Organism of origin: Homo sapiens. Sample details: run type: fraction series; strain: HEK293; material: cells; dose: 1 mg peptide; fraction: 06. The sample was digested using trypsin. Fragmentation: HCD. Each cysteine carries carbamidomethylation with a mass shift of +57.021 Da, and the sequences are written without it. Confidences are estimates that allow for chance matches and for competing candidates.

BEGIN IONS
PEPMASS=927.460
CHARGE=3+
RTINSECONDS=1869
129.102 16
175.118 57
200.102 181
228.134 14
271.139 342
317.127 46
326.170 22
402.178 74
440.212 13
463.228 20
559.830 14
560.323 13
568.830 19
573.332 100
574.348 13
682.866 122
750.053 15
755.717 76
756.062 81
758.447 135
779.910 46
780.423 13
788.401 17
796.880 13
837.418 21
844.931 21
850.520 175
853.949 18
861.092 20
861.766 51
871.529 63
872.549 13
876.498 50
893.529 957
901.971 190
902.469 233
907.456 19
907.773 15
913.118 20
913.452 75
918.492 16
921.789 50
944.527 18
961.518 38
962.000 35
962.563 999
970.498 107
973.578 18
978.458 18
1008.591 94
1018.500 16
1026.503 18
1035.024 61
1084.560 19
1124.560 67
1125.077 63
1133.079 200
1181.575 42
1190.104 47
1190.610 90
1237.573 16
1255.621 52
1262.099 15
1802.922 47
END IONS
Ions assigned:
m/z 271.139: b_3
m/z 902.469: y_17++ M+1
m/z 1133.079: y_21++
m/z 901.971: y_17++
m/z 200.102: b_2
m/z 758.447: y_7
m/z 970.498: y_18++
m/z 573.332: y_5
m/z 1008.591: y_9
m/z 1190.610: y_22++ M+1
m/z 402.178: b_4
m/z 1124.560: y_21-NH3++
m/z 871.529: y_8
m/z 1035.024: y_19++
m/z 175.118: y_1
m/z 1255.621: y_23++
m/z 921.789: p-NH3+++
m/z 1190.104: y_22++
m/z 1802.922: y_17
m/z 317.127: internal AMN
m/z 779.910: y_15++
m/z 326.170: internal PVE
m/z 837.418: y_23+++
m/z 844.931: y_16-NH3++
m/z 463.228: internal PVEH
m/z 861.092: y_24+++
m/z 1084.560: y_20++
m/z 568.830: y_10++
m/z 1026.503: y_19-NH3++
m/z 440.212: internal NPVE
Leading candidate: (carb)-GVAMNPVEHPFGGGNHQHIGKPSTIR (0.99)
Molecular formula: C120H186N40O35S
Share of listed intensity explained: 44%
From protein: Large ribosomal subunit protein uL2 (RPL8, P62917)
Position in protein: 201-226
Order not shown by the fragments: G1-V2, P10-F11, G12-H16, G20-K21, P22-I25